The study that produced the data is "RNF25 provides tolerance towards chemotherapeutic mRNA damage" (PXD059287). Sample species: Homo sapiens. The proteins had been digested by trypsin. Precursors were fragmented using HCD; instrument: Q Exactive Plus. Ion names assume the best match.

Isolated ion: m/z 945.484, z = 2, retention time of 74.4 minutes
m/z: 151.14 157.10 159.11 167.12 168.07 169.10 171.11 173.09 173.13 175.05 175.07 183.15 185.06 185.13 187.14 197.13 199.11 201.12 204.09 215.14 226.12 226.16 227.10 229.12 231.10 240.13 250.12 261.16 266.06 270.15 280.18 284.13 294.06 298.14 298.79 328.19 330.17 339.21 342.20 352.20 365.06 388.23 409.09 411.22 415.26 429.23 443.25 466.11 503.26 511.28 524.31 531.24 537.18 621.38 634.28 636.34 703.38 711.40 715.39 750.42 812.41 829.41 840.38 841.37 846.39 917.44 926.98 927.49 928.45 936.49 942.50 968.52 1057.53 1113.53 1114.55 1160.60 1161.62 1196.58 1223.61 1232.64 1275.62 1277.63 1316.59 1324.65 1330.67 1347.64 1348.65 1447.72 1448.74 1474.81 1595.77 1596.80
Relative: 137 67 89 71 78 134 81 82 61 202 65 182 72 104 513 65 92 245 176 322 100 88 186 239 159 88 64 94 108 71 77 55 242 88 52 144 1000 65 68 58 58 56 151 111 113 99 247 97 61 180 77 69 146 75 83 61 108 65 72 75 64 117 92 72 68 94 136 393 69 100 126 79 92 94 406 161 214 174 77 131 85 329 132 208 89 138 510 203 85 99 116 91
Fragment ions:
mz,ion
151.14,y1 +K[+4.0251]
511.28,y5
829.41,y8 +NGF
942.50,y9 +I
1057.53,y10 +D
1114.55,y11 +G
1277.63,y12 +Y
1348.65,y13 +A
1447.72,y14 +V
215.14,b2 +TI
330.17,b3 +D
443.25,b4 +L
197.13,b2-H2O
524.31,b5-H2O
187.14,a2
415.26,a4
936.49,prec-H2O(2+)
328.19,int(DLV)
342.20,int(IDL)
Best match: TIDLVAYGDINGFSAMAK[+4.0251]
Assignment confidence: 0.99
Explained intensity: 37%
Protein match: Alpha-aminoadipic semialdehyde synthase, mitochondrial (AASS, Q9UDR5)
Residues the ladder does not order: T1-I2, N11-F13, S14-A17